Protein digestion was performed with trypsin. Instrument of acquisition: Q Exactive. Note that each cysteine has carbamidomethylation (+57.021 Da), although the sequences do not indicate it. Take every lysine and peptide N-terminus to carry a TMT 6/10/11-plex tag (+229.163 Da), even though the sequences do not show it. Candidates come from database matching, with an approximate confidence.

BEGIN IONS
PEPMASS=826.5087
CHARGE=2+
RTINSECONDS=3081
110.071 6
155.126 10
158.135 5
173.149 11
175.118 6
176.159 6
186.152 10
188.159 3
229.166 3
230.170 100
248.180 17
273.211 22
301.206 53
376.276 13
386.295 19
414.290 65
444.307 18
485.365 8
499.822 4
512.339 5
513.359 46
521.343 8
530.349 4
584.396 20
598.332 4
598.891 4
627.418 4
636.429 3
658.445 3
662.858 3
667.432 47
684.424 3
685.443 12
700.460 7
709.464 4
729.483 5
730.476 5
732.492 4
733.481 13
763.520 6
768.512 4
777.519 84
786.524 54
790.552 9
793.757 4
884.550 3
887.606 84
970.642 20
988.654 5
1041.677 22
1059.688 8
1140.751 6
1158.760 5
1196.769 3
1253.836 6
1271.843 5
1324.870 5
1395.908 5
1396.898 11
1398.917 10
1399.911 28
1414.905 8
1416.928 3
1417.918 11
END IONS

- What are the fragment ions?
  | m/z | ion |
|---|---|
| 376.276 | y1+ +K |
| 790.552 | y3+ +GK |
| 887.606 | y4+ +P |
| 444.307 | y4++ |
| 301.206 | b1+ +A |
| 414.290 | b2+ +L |
| 513.359 | b3+ +V |
| 584.396 | b4+ +A |
| 970.642 | y5-H3PO4+ |
| 1041.677 | y6-H3PO4+ |
| 521.343 | y6-H3PO4++ |
| 1140.751 | y7-H3PO4+ |
| 1253.836 | y8-H3PO4+ |
| 627.418 | y8-H3PO4++ |
| 667.432 | b5-H3PO4+ |
| 273.211 | a1+ |
| 386.295 | a2+ |
| 485.365 | a3+ |
| 777.519 | p-H3PO4++ |
| 512.339 | int(PGK) |
| 230.170 | intact tag |

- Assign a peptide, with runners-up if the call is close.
  ALVAT(+79.97)PGKK
Est. probability: 99%

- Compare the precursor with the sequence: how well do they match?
  The theoretical value, m/z 826.5094, yields a relative error of -0.8 ppm.